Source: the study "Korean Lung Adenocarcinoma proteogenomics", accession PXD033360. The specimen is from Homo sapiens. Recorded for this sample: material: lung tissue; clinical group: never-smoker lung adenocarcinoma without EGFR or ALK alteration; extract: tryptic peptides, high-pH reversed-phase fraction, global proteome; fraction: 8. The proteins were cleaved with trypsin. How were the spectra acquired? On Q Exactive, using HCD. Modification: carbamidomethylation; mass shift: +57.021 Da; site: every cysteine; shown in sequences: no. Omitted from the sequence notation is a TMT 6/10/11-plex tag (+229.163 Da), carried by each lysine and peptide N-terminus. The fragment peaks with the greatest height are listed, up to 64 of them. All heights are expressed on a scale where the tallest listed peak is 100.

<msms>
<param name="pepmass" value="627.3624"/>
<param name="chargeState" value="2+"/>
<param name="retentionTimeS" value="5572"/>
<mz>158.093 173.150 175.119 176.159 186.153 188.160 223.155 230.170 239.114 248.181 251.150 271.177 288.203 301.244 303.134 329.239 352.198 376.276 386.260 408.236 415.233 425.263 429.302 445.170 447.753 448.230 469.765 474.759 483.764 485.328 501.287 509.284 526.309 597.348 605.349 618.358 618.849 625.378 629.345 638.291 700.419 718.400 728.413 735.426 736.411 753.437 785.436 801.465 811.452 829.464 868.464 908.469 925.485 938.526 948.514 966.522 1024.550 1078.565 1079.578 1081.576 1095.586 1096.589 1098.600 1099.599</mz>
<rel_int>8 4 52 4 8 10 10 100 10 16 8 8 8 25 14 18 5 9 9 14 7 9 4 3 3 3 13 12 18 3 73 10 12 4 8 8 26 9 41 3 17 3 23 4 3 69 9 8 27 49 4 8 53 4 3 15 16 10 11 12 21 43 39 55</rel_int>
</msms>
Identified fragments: {"intact tag": 230.170, "b3": 501.287, "y6": 753.437, "y8": 925.485, "y1": 175.119, "b6": 829.464, "b4": 629.345, "b6-H2O": 811.452, "precursor-NH3²⁺": 618.849, "a1": 301.244, "b5": 728.413, "b1": 329.239, "b7²⁺": 483.764, "a5": 700.419, "b7": 966.522, "y3-NH3": 408.236, "b7-H2O²⁺": 474.759, "y4": 526.309, "internal HI-CO": 223.155, "internal TH": 239.114, "y4-NH3": 509.284, "y3": 425.263, "b2": 386.260, "y5": 625.378, "precursor-H2O²⁺": 618.358, "y1-NH3": 158.093, "internal HI": 251.150, "y2": 288.203, "a6": 801.465, "y2-NH3": 271.177, "internal THI": 352.198, "a7": 938.526, "y6-H2O": 735.426, "y7": 868.464, "y6-NH3": 736.411, "b7-H2O": 948.514}
Top hit: VGDQVTHIR (confident, 99%)
Modified residues: only the fixed ones | Elemental formula: C51[13C]4H93N16[15N]O16 | Calculated mass: 1252.7091 Da | Error: +0.9 ppm | Intensity explained: 69% | Bond coverage: 8 of 8 | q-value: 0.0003 | Protein: Tyrosine-protein phosphatase non-receptor type 6 (PTPN6, P29350)